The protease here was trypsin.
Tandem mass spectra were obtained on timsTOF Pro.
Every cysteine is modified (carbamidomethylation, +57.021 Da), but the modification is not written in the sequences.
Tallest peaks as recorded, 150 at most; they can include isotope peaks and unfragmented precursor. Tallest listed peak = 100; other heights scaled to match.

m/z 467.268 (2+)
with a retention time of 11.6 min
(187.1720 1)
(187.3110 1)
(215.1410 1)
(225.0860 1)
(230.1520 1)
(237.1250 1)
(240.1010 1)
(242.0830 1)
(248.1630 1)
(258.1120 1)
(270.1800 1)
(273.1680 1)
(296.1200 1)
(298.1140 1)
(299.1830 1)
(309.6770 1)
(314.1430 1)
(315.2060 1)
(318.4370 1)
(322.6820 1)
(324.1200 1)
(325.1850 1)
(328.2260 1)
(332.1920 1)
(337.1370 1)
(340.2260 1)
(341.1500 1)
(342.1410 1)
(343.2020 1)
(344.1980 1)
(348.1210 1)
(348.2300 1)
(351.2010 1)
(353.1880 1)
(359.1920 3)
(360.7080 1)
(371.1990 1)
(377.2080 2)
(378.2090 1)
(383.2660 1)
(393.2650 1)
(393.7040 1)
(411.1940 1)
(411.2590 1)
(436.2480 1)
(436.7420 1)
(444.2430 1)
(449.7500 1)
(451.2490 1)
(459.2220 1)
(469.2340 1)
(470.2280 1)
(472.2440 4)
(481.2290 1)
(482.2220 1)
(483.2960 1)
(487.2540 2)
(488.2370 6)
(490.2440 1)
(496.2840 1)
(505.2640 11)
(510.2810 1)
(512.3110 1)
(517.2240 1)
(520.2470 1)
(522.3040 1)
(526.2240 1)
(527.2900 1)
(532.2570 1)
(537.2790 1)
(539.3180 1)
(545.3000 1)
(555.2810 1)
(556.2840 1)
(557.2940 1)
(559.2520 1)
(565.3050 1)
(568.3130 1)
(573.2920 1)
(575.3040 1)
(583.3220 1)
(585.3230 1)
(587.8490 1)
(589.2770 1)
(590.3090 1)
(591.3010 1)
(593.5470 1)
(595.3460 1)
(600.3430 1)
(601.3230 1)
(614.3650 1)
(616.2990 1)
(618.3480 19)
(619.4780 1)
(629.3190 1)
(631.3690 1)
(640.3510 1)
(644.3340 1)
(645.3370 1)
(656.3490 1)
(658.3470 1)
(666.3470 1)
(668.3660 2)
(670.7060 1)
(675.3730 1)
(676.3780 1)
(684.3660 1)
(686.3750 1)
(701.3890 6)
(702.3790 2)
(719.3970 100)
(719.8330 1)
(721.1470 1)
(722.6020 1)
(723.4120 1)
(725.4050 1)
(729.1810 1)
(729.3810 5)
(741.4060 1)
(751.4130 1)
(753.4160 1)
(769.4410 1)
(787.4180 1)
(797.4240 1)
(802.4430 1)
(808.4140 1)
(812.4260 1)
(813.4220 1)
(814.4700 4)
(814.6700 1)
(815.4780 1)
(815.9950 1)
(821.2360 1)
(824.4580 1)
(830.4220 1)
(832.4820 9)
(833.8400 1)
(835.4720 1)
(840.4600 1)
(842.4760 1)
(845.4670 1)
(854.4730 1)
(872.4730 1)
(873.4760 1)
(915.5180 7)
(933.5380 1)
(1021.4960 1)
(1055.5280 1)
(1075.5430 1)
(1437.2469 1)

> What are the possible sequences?
TLTLQETK
Posterior probability: 99%

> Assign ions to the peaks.
215.1410 (b_2) | 230.1520 (y_2-H2O) | 240.1010 (int QE-H2O) | 248.1630 (y_2) | 258.1120 (int QE) | 309.6770 (y_5²⁺) | 328.2260 (int LTL) | 343.2020 (int TLQ) | 351.2010 (y_6-H2O²⁺) | 359.1920 (y_3-H2O) | 377.2080 (y_3) | 378.2090 (y_3+i) | 411.2590 (b_4-H2O) | 472.2440 (int TLQE) | 487.2540 (y_4-H2O) | 488.2370 (y_4-NH3) | 505.2640 (y_4) | 539.3180 (b_5-H2O) | 600.3430 (y_5-H2O) | 601.3230 (y_5-NH3) | 618.3480 (y_5) | 668.3660 (b_6-H2O) | 686.3750 (b_6) | 701.3890 (y_6-H2O) | 719.3970 (y_6) | 787.4180 (b_7) | 814.4700 (y_7-H2O) | 815.4780 (y_7-H2O+i) | 832.4820 (y_7)

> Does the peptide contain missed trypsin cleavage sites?
Missed sites: 0.

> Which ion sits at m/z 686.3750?
m/z 686.3750 is b_6: the first 6 residues (TLTLQE), charge 1+.

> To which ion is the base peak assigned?
The peak at m/z 719.3970 is y_6: the last 6 residues (TLQETK), charge 1+.

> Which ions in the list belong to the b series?
b2, b6 and b7.